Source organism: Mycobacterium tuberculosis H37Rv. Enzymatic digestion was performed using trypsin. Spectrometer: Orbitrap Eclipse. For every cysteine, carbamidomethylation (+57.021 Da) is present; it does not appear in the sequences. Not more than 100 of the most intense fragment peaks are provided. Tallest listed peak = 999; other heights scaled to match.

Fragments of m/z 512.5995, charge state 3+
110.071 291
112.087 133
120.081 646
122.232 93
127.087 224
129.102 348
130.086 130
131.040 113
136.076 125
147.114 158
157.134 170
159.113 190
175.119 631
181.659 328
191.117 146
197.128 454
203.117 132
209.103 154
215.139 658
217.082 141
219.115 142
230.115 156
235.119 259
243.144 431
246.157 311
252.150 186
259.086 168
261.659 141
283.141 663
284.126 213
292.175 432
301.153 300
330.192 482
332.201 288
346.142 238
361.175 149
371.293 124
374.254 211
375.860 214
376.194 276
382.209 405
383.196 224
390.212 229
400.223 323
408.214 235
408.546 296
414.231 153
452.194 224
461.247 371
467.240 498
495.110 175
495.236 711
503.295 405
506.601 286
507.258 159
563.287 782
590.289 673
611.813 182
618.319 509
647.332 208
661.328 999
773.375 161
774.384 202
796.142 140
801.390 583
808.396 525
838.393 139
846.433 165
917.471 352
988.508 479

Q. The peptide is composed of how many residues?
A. Residue count: 14.

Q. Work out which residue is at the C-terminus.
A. Arginine, R.

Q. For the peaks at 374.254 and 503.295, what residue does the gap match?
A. Gap: 129.041 | Match: glutamate (E) | Residue mass: 129.043

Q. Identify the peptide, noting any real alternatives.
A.
#1 EIAPHAAEVDEKAR (99%)

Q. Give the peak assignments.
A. 175.119 y1 +R, 246.157 y2 +A, 374.254 y3 +K, 503.295 y4 +E, 252.150 y4(2+), 618.319 y5 +D, 846.433 y7 +EV, 917.471 y8 +A, 988.508 y9 +A, 563.287 y10(2+) +H, 611.813 y11(2+) +P, 408.214 y11(3+), 647.332 y12(2+) +A, 243.144 y4-18(2+), 801.390 b8-18, 215.139 a2, 506.601 precursor-18(3+), 110.071 imm H, 112.087 imm R-17, 408.546 y11(3+) iso1